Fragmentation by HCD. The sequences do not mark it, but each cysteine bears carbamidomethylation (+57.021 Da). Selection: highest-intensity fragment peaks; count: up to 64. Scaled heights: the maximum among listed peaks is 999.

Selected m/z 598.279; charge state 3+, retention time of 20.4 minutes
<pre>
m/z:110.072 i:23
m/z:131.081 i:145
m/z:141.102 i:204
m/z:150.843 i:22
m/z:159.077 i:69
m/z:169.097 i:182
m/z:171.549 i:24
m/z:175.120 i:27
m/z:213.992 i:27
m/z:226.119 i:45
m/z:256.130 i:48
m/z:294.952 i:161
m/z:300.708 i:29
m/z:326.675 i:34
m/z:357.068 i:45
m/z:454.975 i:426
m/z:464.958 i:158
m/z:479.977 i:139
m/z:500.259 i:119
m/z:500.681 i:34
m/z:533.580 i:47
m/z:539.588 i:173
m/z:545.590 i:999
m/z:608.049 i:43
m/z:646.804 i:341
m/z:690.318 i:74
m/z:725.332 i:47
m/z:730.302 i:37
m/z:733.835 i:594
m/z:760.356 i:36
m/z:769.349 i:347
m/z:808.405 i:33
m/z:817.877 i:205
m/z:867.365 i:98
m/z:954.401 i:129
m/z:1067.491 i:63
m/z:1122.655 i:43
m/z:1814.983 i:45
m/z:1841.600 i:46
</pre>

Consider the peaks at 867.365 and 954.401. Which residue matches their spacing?
Peak-to-peak difference 87.036; matches serine (S), residue mass 87.032.

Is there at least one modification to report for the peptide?
No, none to report.

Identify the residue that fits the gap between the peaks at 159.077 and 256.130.
For a gap of 97.053, the match is proline (P), with residue mass 97.053.

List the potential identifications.
1) SAPASSPQLSHDDTHSR: 99%

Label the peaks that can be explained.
[(175.12, "y1"), (500.26, "y4"), (730.30, "y6"), (867.37, "y7"), (954.40, "y8"), (1067.49, "y9"), (646.80, "y11 2+"), (690.32, "y12 2+"), (733.84, "y13 2+"), (769.35, "y14 2+"), (817.88, "y15 2+"), (545.59, "y15 3+"), (159.08, "b2"), (256.13, "b3"), (725.33, "y13-NH3 2+"), (760.36, "y14-H2O 2+"), (131.08, "a2"), (141.10, "internal AP-CO"), (169.10, "internal AP"), (226.12, "internal PQ"), (110.07, "immonium H")]